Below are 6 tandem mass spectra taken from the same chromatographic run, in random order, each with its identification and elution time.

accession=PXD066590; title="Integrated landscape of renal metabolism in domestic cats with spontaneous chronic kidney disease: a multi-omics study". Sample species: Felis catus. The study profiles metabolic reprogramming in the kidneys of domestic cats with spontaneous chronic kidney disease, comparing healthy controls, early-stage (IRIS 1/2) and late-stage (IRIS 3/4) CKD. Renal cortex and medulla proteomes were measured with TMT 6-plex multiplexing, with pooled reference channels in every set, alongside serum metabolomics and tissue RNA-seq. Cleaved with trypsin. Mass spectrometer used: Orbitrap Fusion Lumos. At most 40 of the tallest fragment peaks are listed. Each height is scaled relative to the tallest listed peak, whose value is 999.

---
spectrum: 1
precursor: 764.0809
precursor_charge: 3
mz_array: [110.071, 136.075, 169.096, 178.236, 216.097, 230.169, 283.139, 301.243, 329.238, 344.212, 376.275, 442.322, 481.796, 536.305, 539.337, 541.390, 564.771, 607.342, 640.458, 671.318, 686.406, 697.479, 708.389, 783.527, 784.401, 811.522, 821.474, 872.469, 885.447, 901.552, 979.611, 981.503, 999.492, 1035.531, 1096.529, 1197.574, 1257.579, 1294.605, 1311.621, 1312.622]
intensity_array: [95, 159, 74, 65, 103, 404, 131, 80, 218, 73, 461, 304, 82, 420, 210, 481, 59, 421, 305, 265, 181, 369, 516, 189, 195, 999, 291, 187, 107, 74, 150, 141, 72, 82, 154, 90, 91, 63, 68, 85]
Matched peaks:
* 376.275 = y1 +K(tmt)
* 536.305 = y2 +C(cam)
* 607.342 = y3 +A
* 708.389 = y4 +T
* 821.474 = y5 +L
* 981.503 = y6 +C(cam)
* 1096.529 = y7 +N(deam)
* 1197.574 = y8 +T
* 1311.621 = y9 +N
* 329.238 = b1 +(tmt)-V
* 442.322 = b2 +I
* 541.390 = b3 +V
* 640.458 = b4 +V
* 697.479 = b5 +G
* 811.522 = b6 +N
* 979.611 = b8 +PA
* 1294.605 = y9-NH3
* 301.243 = a1
* 783.527 = a6
* 169.096 = int PA
* 216.097 = int NT
* 283.139 = int NPA
* 230.169 = whole tag
* 1312.622 = y9 isotope
Ranked matches:
* (tmt)-VIVVGNPANTN(deam)C(cam)LTAC(cam)K(tmt) (98%)
RT: 115.8 min

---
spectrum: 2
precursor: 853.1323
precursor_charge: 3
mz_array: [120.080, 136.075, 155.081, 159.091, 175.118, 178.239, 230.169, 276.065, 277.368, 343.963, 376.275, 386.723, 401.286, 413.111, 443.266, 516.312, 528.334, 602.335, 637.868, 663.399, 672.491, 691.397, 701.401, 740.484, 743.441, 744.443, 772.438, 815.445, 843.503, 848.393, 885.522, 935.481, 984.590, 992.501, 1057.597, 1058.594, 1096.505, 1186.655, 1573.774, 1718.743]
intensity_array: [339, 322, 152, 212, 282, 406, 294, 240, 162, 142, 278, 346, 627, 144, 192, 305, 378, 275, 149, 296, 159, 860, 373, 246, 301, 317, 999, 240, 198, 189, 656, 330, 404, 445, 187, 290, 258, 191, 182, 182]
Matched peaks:
* 175.118 = y1 +R
* 401.286 = y3 +LI
* 516.312 = y4 +N(deam)
* 743.441 = y6 +IN
* 1057.597 = y9 +NTV
* 602.335 = b4
* 701.401 = b5 +V
* 772.438 = b6 +A
* 885.522 = b7 +L
* 984.590 = b8 +V
* 744.443 = a6
* 230.169 = whole tag
Ranked matches:
* (tmt)-VDASVALVC(cam)DLQNTVINN(deam)LIR (98%)
RT: 163.4 min

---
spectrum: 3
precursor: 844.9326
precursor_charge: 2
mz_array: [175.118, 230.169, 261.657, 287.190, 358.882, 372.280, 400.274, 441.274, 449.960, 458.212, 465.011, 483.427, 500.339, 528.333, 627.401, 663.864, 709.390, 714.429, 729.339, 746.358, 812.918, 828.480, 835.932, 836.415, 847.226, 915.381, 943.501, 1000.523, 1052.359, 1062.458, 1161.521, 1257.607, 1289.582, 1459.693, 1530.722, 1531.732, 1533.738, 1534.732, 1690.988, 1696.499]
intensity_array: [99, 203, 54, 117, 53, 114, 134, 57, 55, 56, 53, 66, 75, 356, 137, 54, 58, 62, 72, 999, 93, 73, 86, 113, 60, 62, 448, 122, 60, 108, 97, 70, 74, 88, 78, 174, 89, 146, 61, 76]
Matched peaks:
* 175.118 = y1 +R
* 746.358 = y7
* 1062.458 = y10 +SNN(deam)
* 1161.521 = y11 +V
* 1289.582 = y12 +Q
* 287.190 = b1 +(tmt)-G
* 400.274 = b2 +L
* 528.333 = b3 +Q
* 627.401 = b4 +V
* 714.429 = b5 +S
* 828.480 = b6 +N
* 943.501 = b7 +N(deam)
* 1000.523 = b8 +G
* 1257.607 = b10 +PC(cam)
* 729.339 = y7-NH3
* 372.280 = a2
* 500.339 = a3
* 835.932 = precursor-H2O 2+
* 836.415 = precursor-NH3 2+
* 230.169 = whole tag
Ranked matches:
* (tmt)-GLQVSNN(deam)GPC(cam)LGSR (99%)
RT: 53.9 min

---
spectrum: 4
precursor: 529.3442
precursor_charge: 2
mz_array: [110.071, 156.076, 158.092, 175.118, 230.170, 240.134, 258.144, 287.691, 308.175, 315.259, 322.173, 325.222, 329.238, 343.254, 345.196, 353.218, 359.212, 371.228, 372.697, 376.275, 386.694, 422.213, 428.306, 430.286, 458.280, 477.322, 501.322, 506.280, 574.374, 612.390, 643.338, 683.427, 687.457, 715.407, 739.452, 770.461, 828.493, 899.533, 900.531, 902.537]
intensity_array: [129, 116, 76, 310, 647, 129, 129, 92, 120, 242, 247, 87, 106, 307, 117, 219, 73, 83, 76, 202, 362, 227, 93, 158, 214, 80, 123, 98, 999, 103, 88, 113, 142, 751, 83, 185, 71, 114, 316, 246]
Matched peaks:
* 376.275 = y1 +K(tmt)
* 477.322 = y2 +T
* 574.374 = y3 +P
* 687.457 = y4 +I
* 258.144 = b3 +GLS
* 371.228 = b4 +I
* 240.134 = b3-H2O
* 353.218 = b4-H2O
* 230.170 = whole tag
Ranked matches:
* GLSIIPTK(tmt) (99%)
RT: 77.9 min

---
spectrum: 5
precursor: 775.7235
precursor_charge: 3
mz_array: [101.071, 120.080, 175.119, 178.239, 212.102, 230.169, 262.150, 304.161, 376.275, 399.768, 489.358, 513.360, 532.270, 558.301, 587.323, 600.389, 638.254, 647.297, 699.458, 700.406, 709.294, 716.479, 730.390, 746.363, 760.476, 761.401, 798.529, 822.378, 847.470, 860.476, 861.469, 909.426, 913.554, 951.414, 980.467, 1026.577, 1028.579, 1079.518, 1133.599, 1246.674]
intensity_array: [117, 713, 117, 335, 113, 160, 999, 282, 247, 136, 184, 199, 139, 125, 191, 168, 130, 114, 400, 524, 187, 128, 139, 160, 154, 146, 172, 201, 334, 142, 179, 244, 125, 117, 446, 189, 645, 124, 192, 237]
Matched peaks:
* 175.119 = y1 +R
* 262.150 = y2 +S
* 638.254 = y5 +TC(cam)N(deam)
* 709.294 = y6 +A
* 822.378 = y7 +I
* 951.414 = y8 +E
* 513.360 = b3 +(tmt)-GIL
* 600.389 = b4 +S
* 699.458 = b5 +V
* 798.529 = b6 +V
* 913.554 = b7 +D
* 1028.579 = b8 +D
* 1246.674 = b10 +FA
* 101.071 = Imm-Q
* 120.080 = Imm-F
* 230.169 = whole tag
Ranked matches:
* (tmt)-GILSVVDDFAQEIATC(cam)N(deam)SR (99%)
RT: 164.7 min

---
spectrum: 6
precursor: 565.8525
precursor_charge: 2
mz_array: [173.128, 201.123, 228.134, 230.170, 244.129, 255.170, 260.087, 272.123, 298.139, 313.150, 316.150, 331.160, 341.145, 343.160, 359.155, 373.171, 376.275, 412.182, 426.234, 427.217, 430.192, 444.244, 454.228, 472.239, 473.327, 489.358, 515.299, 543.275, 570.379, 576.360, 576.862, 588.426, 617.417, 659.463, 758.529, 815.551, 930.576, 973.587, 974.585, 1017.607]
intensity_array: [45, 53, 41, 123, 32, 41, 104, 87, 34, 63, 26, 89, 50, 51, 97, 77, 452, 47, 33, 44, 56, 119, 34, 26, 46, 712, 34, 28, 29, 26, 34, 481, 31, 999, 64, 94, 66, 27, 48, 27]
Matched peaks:
* 376.275 = y1 +K(tmt)
* 489.358 = y2 +L
* 588.426 = y3 +V
* 659.463 = y4 +A
* 758.529 = y5 +V
* 815.551 = y6 +G
* 930.576 = y7 +D
* 1017.607 = y8 +S
* 201.123 = b2 +LS
* 316.150 = b3 +D
* 373.171 = b4 +G
* 472.239 = b5 +V
* 543.275 = b6 +A
* 298.139 = b3-H2O
* 454.228 = b5-H2O
* 173.128 = a2
* 444.244 = a5
* 228.134 = int GVA
* 260.087 = int SDG
* 272.123 = int DGV
* 343.160 = int DGVA
* 359.155 = int SDGV
* 230.170 = whole tag
Ranked matches:
* LSDGVAVLK(tmt) (99%)
RT: 53.3 min